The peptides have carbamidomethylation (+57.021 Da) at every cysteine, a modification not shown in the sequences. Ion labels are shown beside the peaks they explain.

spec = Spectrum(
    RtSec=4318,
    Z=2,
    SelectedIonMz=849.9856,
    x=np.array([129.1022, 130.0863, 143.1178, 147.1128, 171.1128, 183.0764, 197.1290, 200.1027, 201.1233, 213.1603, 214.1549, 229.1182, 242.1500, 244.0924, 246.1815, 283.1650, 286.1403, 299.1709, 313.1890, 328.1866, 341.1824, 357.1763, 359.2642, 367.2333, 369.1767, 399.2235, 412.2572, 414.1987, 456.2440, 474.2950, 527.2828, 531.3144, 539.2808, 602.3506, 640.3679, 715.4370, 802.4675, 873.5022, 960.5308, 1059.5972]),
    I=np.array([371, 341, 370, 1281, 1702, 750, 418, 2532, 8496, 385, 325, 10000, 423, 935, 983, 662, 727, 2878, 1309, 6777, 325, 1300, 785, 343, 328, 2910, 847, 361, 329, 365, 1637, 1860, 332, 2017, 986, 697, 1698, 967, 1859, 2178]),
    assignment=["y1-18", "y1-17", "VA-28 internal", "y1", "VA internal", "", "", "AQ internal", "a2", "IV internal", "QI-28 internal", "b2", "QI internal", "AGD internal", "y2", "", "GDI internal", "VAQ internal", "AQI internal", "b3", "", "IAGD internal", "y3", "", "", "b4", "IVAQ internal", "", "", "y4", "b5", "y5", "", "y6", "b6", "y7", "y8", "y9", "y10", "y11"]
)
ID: DIVAQIVSASIAGDIVK (0.99)
Molecular formula: C75H131N19O25; Calculated monoisotopic mass: 1697.9564 Da; Matched intensity: 94%; Backbone bonds with an ion: 15 of 16; Observed mass: 1697.957 Da

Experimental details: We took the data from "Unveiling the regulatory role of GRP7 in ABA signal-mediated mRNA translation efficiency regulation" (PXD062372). Sample species: Arabidopsis thaliana. The study examines how abscisic acid signalling regulates mRNA translation efficiency in Arabidopsis through the RNA-binding proteins GRP7 and GRP8. In this proteomics part, FLAG-tagged ribosomal protein eL18 was immunoprecipitated from transgenic seedlings to identify ribosome-associated proteins, with wild-type Col-0 seedlings as the negative control. Sample conditions: material: seedlings, 3 days old; strain: Col-0; genotype: pACTIN2::FLAG-eL18y transgenic; extract: anti-FLAG immunoprecipitate; method: in-gel digest, nanoLC-MS/MS Q Exactive. Digestion: trypsin. The experiment used HCD for fragmentation.